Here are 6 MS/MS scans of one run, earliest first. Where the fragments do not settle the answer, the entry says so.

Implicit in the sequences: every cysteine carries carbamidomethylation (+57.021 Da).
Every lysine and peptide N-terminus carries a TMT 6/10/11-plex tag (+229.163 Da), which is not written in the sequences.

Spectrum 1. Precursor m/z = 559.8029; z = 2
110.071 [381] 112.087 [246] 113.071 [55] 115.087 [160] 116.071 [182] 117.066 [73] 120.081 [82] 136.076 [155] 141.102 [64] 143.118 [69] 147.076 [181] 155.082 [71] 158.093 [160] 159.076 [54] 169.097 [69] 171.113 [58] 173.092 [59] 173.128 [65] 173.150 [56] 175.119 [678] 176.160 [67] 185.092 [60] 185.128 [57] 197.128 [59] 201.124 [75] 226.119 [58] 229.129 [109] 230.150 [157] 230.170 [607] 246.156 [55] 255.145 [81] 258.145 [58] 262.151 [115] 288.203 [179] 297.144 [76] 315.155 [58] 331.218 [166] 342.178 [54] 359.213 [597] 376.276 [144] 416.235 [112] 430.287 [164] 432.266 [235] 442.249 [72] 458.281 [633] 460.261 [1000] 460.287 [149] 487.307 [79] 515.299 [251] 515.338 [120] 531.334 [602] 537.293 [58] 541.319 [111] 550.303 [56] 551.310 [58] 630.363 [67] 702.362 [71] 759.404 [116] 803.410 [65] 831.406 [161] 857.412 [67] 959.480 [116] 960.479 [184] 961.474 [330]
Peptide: TENQELR 90%
Formula: C43[13C]4H80N13[15N]O17
Protein: Uncharacterized protein (Synpcc7942_0157, Q31RY0)
Neutral mass: 1117.591 Da
Assigned peaks:
- 112.09: imm R-NH3
- 158.09: y1-NH3+
- 175.12: y1+
- 230.17: cleaved tag
- 288.20: y2+
- 331.22: b1+
- 432.27: a2+
- 442.25: b2-H2O+
- 460.26: b2+
- 702.36: b4+
- 803.41: a5+
- 831.41: b5+

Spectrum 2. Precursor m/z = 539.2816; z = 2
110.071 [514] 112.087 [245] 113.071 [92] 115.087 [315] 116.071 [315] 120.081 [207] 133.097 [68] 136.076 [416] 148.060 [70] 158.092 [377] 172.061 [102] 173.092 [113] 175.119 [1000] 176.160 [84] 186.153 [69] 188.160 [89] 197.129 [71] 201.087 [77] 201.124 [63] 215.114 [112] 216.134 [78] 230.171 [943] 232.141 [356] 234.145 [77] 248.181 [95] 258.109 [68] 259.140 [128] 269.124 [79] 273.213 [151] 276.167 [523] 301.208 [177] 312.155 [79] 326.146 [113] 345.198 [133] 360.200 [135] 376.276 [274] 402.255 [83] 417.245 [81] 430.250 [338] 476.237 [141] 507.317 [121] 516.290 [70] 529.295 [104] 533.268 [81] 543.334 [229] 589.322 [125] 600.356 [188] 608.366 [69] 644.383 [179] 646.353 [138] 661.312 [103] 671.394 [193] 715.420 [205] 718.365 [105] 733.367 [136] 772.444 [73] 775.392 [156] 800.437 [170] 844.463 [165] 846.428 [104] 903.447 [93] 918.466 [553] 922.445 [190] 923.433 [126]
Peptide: DMIEGQR 90%
Formula: C41[13C]4H77N12[15N]O15S
Protein: 15-cis-phytoene synthase (crtB, P37269)
Neutral mass: 1076.549 Da
Assigned peaks:
- 112.09: imm R-NH3
- 158.09: y1-NH3+
- 175.12: y1+
- 230.17: cleaved tag
- 345.20: b1+
- 360.20: y3+
- 476.24: b2+
- 589.32: b3+
- 718.37: b4+
- 733.37: y6+
- 775.39: b5+
- 903.45: b6+

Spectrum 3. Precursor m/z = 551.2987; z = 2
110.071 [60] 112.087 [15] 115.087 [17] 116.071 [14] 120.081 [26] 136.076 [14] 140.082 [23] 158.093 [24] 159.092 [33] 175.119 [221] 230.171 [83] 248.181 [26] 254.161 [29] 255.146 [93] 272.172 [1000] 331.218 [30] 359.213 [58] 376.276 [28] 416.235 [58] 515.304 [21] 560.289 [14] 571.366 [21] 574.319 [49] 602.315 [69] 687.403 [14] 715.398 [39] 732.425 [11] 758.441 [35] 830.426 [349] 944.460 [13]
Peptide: EGWLDPR 95%
Formula: C47[13C]4H77N12[15N]O14
Protein: LD-carboxypeptidase (Synpcc7942_1963, Q31LS6)
Neutral mass: 1100.583 Da
Assigned peaks:
- 112.09: imm R-NH3
- 158.09: y1-NH3+
- 159.09: imm W
- 175.12: y1+
- 230.17: cleaved tag
- 254.16: y2-H2O+
- 255.15: y2-NH3+
- 272.17: y2+
- 331.22: a1+
- 359.21: b1+
- 416.24: b2+
- 574.32: a3+
- 602.32: b3+
- 687.40: a4+
- 715.40: b4+
- 830.43: b5+

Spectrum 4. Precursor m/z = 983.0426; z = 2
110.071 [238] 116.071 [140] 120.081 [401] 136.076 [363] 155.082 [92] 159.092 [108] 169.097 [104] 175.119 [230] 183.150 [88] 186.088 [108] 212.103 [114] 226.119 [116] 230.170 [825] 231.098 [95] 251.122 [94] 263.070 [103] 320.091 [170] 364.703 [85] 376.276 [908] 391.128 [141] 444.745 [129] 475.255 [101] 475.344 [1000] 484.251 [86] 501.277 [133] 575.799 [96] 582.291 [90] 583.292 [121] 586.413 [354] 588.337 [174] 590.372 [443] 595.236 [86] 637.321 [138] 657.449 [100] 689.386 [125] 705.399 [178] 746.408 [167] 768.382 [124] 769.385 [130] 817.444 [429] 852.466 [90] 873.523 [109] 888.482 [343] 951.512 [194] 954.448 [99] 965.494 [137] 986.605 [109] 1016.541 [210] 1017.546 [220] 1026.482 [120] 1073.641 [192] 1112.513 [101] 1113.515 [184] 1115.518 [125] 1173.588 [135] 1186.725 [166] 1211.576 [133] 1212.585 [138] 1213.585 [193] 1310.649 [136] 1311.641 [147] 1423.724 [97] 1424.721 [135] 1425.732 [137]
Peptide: no peptide assigned
Neutral mass: 1964.071 Da

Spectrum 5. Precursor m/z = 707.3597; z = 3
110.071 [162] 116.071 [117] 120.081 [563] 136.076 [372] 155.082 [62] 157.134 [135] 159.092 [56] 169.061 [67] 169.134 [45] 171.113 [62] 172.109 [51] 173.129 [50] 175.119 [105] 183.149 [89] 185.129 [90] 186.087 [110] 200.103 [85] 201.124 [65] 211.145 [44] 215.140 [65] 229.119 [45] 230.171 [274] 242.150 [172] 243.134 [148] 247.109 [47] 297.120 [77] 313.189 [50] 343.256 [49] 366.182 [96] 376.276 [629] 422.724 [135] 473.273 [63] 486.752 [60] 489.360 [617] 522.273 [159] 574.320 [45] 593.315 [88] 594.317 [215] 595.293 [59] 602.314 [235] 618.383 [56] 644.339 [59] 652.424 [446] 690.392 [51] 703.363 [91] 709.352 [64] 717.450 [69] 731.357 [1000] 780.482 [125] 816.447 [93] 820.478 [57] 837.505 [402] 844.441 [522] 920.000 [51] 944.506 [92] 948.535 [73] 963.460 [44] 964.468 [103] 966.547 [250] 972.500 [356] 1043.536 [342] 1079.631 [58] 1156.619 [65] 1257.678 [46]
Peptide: unknown
Neutral mass: 2119.057 Da
Some peaks fit a peptide that may have been co-isolated: GWEELQALEGQYLK (3+), giving y1+ 376.28, b2+ 473.27, y2+ 489.36, b3+ 602.31, y3+ 652.42, b4+ 731.36, y4+ 780.48, y5+ 837.51, b5+ 844.44, y6+ 966.55, b6+ 972.50, b7+ 1043.54, y7+ 1079.63, b8+ 1156.62

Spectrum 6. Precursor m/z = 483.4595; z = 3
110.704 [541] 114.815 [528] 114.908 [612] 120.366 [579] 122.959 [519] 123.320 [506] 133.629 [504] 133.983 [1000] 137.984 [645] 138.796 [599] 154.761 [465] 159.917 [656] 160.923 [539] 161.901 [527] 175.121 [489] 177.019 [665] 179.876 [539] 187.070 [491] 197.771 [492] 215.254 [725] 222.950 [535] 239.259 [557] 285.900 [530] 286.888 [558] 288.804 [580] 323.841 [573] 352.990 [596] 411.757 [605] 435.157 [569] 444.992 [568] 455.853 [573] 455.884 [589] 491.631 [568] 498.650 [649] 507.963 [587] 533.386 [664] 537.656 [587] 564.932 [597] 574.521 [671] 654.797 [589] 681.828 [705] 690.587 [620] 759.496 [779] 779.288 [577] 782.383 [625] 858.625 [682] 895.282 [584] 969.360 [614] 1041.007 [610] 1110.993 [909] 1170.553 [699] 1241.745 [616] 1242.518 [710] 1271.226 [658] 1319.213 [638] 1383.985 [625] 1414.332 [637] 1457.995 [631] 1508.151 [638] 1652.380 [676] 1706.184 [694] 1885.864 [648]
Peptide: not identified
Neutral mass: 1447.357 Da

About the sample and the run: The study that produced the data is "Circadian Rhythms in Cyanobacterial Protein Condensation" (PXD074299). The sample derives from Synechococcus elongatus PCC 7942 = FACHB-805. The study asks how the circadian clock controls glycogen metabolism in the cyanobacterium Synechococcus elongatus PCC 7942, focusing on rhythmic condensation of glycogen synthase GlgA. Cells collected at dawn and dusk were separated into insoluble pellet and soluble supernatant fractions, and their proteomes were compared by TMT-labelled quantitative proteomics. Digestion protease: trypsin. These are HCD spectra acquired on Orbitrap Fusion Lumos.